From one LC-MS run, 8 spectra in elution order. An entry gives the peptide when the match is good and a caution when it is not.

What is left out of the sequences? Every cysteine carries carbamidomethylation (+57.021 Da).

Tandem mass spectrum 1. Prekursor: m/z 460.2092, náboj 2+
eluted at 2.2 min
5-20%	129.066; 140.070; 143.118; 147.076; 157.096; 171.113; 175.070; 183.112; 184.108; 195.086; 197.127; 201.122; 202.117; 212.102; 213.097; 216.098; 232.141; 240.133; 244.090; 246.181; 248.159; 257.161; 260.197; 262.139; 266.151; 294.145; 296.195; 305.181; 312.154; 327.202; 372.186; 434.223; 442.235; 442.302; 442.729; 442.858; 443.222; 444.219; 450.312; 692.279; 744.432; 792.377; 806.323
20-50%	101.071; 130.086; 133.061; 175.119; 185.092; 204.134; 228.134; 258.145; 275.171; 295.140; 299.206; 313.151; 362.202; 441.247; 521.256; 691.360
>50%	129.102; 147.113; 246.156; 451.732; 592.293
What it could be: {"INSEEDGR": "70%", "LCHM[+15.9949]SQK": "15%"}
Different peptides fit this precursor.
Interpreted peaks for the first candidate: y1 (175.119), b2 (228.134), y2 (232.141), y6 (692.279), y7 (806.323)

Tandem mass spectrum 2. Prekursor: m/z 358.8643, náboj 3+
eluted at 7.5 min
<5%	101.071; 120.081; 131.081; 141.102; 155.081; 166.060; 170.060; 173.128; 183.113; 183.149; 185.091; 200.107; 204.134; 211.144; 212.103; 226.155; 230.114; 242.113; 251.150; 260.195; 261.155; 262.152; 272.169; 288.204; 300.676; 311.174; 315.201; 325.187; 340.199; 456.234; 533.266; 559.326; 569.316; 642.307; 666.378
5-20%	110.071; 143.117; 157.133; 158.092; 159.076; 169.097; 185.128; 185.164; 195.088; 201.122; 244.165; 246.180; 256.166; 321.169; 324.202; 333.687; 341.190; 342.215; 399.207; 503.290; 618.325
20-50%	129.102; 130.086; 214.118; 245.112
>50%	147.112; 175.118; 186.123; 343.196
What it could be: {"IHASPGIHSR": "95%"}
Interpreted peaks: H immonium (110.071), y1-NH3 (158.092), y1 (175.118), y3 2+ (200.107), b2 (251.150), y2 (262.152), y9 3+ (321.169), y6 2+ (333.687), y3 (399.207), y5 (569.316), y6 (666.378)

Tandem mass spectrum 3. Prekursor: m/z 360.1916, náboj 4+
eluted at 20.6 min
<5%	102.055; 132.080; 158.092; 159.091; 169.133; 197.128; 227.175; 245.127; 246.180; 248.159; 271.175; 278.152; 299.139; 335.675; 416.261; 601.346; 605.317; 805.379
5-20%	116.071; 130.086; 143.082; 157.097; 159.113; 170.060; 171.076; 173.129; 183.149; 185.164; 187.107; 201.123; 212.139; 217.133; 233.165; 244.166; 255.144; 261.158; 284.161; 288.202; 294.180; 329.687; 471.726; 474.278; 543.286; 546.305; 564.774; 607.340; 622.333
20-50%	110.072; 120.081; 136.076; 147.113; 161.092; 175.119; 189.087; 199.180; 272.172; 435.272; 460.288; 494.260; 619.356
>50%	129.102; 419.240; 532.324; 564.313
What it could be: {"VPISVHFDHGTTK": "90%"}
Interpreted peaks: H immonium (110.072), y2-NH3 2+ (116.071), F immonium (120.081), y1-H2O (129.102), y1-NH3 (130.086), y1 (147.113), a2 (169.133), b2 (197.128), y2 (248.159), y8 2+ (471.726), y5 (543.286), y10 2+ (564.774), y7 (805.379)

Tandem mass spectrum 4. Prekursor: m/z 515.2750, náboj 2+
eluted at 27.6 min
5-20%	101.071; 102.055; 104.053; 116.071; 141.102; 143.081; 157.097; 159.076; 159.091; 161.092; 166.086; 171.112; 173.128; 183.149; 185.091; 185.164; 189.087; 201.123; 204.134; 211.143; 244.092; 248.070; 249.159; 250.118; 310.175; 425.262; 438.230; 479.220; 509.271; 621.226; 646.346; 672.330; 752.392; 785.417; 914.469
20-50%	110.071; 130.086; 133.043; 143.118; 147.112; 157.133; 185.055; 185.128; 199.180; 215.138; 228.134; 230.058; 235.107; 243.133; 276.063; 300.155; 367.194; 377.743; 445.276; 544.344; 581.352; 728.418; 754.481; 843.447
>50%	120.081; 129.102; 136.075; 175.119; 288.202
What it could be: {"CDPLVGLGAK": "90%"}
Interpreted peaks: y1-H2O (129.102), y1-NH3 (130.086), a1 (133.043), y1 (147.112), y2-NH3 (201.123), a2 (248.070), b2 (276.063), y8 2+ (377.743), y5 (445.276), y6 (544.344), y8 (754.481)
Likely also present: IELYAAYGK/2 at m/z 514.27, with y2 (204.134), b2 (243.133), y3 (367.194), y4 (438.230), y5 (509.271), y6 (672.330), y7 (785.417)

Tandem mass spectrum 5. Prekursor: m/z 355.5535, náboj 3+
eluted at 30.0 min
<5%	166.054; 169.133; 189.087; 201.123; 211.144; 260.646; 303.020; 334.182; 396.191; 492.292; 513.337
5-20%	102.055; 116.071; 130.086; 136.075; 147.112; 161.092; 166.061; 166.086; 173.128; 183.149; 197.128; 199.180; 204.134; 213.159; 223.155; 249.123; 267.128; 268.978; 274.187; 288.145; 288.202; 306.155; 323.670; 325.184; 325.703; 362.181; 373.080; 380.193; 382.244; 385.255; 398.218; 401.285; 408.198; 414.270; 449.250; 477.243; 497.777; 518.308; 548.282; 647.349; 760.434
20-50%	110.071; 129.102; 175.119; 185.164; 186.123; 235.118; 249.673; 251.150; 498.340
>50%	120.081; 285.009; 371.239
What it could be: {"TSILHVPLGK": "90%"}
Interpreted peaks: H immonium (110.071), y1-H2O (129.102), y1-NH3 (130.086), y1 (147.112), a2 (161.092), y2-H2O (186.123), b2 (189.087), y2 (204.134), y6 2+ (325.703), y7 2+ (382.244), y4 (414.270), y5 (513.337)
Likely also present: APHIEFPVR/3 at m/z 355.87, with y1 (175.119), y2 (274.187), b3 (306.155), y3 (371.239), y4 (518.308), b5 (548.282), y5 (647.349), y6 (760.434)

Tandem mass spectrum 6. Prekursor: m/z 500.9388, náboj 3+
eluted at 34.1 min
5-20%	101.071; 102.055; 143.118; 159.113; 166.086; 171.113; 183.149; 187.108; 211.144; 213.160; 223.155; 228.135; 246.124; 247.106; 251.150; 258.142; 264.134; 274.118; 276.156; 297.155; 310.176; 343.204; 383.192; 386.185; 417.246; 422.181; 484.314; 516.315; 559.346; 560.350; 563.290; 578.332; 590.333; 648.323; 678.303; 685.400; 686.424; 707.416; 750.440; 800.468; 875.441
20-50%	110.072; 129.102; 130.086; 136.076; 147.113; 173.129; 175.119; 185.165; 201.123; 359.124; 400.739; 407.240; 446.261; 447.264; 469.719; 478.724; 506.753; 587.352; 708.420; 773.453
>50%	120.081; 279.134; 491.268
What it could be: {"LVYLHGAVCEALR": "98%"}
Interpreted peaks: E immonium (102.055), H immonium (110.072), Y immonium (136.076), y1 (175.119), a2 (185.165), b2 (213.160), y9 2+ (506.753), y10 2+ (563.290), y8 (875.441)

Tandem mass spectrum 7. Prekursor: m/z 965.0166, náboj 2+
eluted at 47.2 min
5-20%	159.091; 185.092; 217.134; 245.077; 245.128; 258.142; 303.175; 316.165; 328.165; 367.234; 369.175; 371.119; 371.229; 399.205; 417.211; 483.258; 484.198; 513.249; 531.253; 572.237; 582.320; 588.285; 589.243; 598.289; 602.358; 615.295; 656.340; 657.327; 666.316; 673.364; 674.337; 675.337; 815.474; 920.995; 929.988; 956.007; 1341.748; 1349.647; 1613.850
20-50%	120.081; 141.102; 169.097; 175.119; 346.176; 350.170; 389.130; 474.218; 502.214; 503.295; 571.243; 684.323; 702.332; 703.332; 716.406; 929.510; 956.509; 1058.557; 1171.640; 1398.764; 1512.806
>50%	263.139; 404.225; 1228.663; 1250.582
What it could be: {"APFTNGLGLENVNVVTQR": "99%"}
Interpreted peaks: F immonium (120.081), a2 (141.102), b2 (169.097), y1 (175.119), int. PF-CO (217.134), int. PF (245.128), y2 (303.175), b3 (316.165), int. PFT-H2O (328.165), int. PFT (346.176), b4-H2O (399.205), y3 (404.225), b4 (417.211), y4 (503.295), b5-H2O (513.249), b5 (531.253), b6-NH3 (571.243), b6 (588.285), y5 (602.358), b7-NH3 (684.323), y6 (716.406), y7 (815.474), y17-NH3 2+ (920.995), y8 (929.510), prec-H2O 2+ (956.007), prec-NH3 2+ (956.509), y9 (1058.557), y10 (1171.640), y11 (1228.663), y12 (1341.748), y13 (1398.764), y14 (1512.806), y15 (1613.850)

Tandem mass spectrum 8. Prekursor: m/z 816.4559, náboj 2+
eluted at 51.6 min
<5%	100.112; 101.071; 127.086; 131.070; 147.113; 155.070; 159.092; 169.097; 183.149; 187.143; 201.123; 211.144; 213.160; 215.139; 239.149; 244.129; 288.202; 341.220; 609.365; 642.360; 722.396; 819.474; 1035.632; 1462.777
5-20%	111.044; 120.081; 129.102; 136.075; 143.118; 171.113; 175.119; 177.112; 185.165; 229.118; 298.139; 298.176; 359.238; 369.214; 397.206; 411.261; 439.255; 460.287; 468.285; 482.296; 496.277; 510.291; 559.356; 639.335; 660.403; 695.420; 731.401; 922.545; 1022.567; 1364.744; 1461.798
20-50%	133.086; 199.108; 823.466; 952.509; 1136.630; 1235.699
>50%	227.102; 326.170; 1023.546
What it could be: {"VAPEVIAEYTVTALR": "99%"}
Interpreted peaks: Y immonium (136.075), a2 (143.118), int. AP (169.097), b2 (171.113), y1 (175.119), int. VI-CO (185.165), int. PE-CO (199.108), int. TV (201.123), int. VI (213.160), int. PE (227.102), int. EV (229.118), y2 (288.202), int. APE (298.139), int. PEV (326.170), y3 (359.238), a4 (369.214), b4 (397.206), int. PEVI (439.255), y4 (460.287), b5 (496.277), int. PEVIA (510.291), y5 (559.356), b6 (609.365), int. PEVIAE (639.335), y6 (660.403), y13-H2O 2+ (722.396), y13 2+ (731.401), y7 (823.466), y8 (952.509), y9 (1023.546), y10 (1136.630), y11 (1235.699), y12 (1364.744), y13 (1461.798)

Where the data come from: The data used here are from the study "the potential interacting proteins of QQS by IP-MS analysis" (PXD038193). Biological source: Arabidopsis thaliana. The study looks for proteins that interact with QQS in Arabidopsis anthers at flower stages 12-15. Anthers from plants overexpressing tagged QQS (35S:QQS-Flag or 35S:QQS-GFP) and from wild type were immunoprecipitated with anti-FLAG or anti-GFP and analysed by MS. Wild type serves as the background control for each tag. Sample conditions: material: anthers; time: flower stage 12-15; genotype: QQS overexpression (35S:QQS-Flag); extract: anti-FLAG immunoprecipitation. For digestion, trypsin was used. The mass spectrometer used was LTQ, with HCD as the fragmentation method.